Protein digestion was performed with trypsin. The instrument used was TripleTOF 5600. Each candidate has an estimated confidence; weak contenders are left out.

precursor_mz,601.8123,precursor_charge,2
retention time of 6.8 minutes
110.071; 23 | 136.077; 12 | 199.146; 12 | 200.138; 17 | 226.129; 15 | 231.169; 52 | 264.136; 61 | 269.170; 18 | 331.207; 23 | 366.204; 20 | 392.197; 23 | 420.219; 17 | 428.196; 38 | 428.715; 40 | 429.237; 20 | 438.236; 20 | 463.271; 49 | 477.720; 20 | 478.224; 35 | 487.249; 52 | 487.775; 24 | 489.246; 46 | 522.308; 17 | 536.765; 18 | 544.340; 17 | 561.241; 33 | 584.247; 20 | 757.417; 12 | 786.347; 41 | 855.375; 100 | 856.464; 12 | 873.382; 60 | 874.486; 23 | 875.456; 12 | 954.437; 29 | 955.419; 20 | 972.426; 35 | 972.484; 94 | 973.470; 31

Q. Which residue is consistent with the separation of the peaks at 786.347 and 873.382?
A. The spacing of 87.035 matches serine (S), whose residue mass is 87.032.

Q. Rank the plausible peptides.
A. KAS[Phospho]PPPQSVVL
Chance of being right: 99%

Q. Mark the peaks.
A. 200.138 [b2], 231.169 [y2], 420.219 [int PPPQ], 477.720 [b9-H2O++], 561.241 [b5], 786.347 [b7], 855.375 [b8-H2O], 873.382 [b8], 954.437 [b9-H2O], 955.419 [b9-NH3]

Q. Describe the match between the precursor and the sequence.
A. The computed m/z is 601.8127; the error is therefore -0.6 ppm.

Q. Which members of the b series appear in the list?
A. b2, b5, b7 and b8.

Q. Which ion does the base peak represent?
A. m/z 855.375: b8-H2O, the first 8 residues (KASPPPQS), charge 1+ after loss of water.

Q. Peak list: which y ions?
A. y2.